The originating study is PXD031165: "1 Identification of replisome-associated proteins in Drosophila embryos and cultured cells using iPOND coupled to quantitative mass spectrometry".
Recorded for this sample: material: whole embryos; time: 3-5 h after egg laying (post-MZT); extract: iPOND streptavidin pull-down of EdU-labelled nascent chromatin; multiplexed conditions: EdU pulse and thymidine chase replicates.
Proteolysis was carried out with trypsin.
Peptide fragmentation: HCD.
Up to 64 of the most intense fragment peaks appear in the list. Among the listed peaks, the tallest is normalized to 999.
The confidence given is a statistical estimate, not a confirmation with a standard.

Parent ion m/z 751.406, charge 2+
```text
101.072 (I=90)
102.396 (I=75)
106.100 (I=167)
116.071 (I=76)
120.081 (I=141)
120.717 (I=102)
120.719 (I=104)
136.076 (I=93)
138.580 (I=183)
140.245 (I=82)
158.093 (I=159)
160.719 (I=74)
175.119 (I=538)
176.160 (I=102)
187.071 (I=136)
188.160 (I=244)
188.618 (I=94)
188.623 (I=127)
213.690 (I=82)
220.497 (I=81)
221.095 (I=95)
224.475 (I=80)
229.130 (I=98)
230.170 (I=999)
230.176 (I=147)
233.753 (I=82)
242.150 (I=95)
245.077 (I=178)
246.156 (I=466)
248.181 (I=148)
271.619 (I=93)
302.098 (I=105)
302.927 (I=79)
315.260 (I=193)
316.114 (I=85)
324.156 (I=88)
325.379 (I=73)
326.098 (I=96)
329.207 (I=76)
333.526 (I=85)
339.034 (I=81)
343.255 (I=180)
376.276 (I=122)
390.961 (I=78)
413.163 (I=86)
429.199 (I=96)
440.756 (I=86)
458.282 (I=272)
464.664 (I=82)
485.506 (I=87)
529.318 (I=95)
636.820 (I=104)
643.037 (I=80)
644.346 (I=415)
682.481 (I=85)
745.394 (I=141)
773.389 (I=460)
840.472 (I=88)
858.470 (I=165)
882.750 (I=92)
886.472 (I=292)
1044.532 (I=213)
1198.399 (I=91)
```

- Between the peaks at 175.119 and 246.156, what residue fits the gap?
  The match is alanine (A): gap 71.037, residue mass 71.037.

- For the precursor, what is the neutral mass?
  The neutral mass is 1500.797 Da, from (m/z − 1.00728) × 2.

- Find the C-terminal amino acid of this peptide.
  Arginine (R).

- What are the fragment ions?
  101.07 → Imm-Q
158.09 → y(1)-NH3
175.12 → y(1)
229.13 → y(2)-NH3
230.17 → intact tag
246.16 → y(2)
302.10 → int DAD
315.26 → a(1)
316.11 → int ADE
343.26 → b(1)
429.20 → int ADEL
458.28 → b(2)
529.32 → b(3)
644.35 → b(4)
745.39 → a(5)
773.39 → b(5)
858.47 → y(7)
886.47 → b(6)
1044.53 → y(9)

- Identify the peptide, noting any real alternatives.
  * [TMT6plex]-LDADELLQEAR, probability 99%

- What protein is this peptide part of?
  LD31543p (CG12211, Q9VWI5), residues 100 to 110.

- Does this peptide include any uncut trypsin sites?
  Zero.

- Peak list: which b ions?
  b1, b2, b3, b4, b5 and b6.

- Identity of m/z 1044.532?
  The ion observed at m/z 1044.532 is y(9). It represents the last 9 residues (ADELLQEAR), charge 1+.